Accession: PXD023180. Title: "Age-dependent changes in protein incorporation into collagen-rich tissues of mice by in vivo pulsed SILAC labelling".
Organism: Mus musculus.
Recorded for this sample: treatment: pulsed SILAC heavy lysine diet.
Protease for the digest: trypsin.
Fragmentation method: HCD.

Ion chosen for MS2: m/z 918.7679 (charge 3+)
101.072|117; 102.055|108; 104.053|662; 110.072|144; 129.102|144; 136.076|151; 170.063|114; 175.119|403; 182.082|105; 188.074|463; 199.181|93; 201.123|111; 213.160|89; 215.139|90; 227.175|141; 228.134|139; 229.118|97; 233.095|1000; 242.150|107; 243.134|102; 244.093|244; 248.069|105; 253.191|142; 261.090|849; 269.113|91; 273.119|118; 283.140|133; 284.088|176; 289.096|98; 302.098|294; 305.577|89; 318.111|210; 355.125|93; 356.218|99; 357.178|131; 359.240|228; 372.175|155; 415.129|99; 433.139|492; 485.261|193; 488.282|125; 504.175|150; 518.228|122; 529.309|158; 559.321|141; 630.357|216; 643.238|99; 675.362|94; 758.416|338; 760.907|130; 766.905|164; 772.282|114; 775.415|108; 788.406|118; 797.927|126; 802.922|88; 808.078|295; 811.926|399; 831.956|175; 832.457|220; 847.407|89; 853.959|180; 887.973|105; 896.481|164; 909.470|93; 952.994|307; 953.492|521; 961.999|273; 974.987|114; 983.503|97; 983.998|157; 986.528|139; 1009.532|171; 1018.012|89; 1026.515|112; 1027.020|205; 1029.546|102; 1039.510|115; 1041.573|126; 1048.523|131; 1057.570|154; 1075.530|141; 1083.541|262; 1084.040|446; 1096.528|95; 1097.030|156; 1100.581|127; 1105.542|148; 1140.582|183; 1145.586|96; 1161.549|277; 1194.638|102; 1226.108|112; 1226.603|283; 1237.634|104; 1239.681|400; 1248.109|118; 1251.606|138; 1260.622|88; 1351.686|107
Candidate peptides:
1. MEGDLNEMEIQLNHANR[Deamidated]QAAEAIR (prob. 90%)
Modifications: citrullination on R17
Monoisotopic mass: 2753.2861 Da
Mass error: -1.5 ppm
Bonds covered: 14 of 23
Residues the ladder does not order: M1-E2, L5-E7, M8-L12, N16-R17, A22-I23
Labelled peaks: imm. Q = 101.072, imm. E = 102.055, imm. M = 104.053, imm. H = 110.072, y1 = 175.119, a2 = 233.095, b2 = 261.090, internal-EGD-H2O = 284.088, internal-EGD = 302.098, b3 = 318.111, internal-LNE = 357.178, y3 = 359.240, b4-H2O = 415.129, b4 = 433.139, y4 = 488.282, internal-NEME = 504.175, y5 = 559.321, y6 = 630.357, b6-NH3 = 643.238, y7 = 758.416, b7-NH3 = 772.282, y14-NH3^2 = 788.406, y16-NH3^2 = 909.470, y17-NH3^2 = 974.987, y17^2 = 983.503, y17^2+i = 983.998, y9 = 1029.546, y18-NH3^2 = 1039.510, y19-NH3^2 = 1096.528, y19-NH3^2+i = 1097.030, y10 = 1100.581, y11 = 1237.634, y12 = 1351.686